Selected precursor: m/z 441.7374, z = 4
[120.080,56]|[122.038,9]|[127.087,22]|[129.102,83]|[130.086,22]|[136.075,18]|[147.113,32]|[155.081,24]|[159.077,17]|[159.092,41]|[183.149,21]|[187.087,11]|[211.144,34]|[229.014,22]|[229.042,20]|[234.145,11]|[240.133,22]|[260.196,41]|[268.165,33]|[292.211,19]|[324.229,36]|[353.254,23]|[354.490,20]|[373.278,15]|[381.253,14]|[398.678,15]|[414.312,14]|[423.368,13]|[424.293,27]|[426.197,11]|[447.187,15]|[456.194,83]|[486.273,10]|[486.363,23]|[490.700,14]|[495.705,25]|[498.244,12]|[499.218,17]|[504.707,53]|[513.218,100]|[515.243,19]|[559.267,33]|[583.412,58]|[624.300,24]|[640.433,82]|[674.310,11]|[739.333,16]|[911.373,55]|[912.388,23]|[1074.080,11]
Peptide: KHNEETGDNVGPLIIK (confidence 99%)
Error: -0.5 ppm
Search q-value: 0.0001
Protein match: CDGSH iron-sulfur domain-containing protein 1 (CISD1, Q9NZ45)
Position in protein: 89-104
Taxon: Homo sapiens
Precursor neutral mass: 1762.920 Da
Assigned peaks: int(GP-CO) (127.087), y1-H2O (129.102), y1-NH3 (130.086), y1 (147.113), int(GP) (155.081), int(TG) (159.077), int(PL-CO) (183.149), int(PL) (211.144), y2 (260.196), int(GPL) (268.165), y5 2+ (292.211), int(PLI) (324.229), y3 (373.278), b7 2+ (398.678), b8-H2O 2+ (447.187), b8 2+ (456.194), y4 (486.363), b9-NH3 2+ (504.707), b9 2+ (513.218), y5 (583.412), y6 (640.433), b6 (739.333), b8 (911.373)

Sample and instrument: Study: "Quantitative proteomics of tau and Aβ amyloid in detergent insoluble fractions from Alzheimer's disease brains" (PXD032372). Sample: Homo sapiens. Experimental condition: material: frontal cortex; clinical group: Alzheimer's disease. Proteins were digested with Lys-N. Fragmentation was carried out by HCD, with Orbitrap Eclipse as the instrument.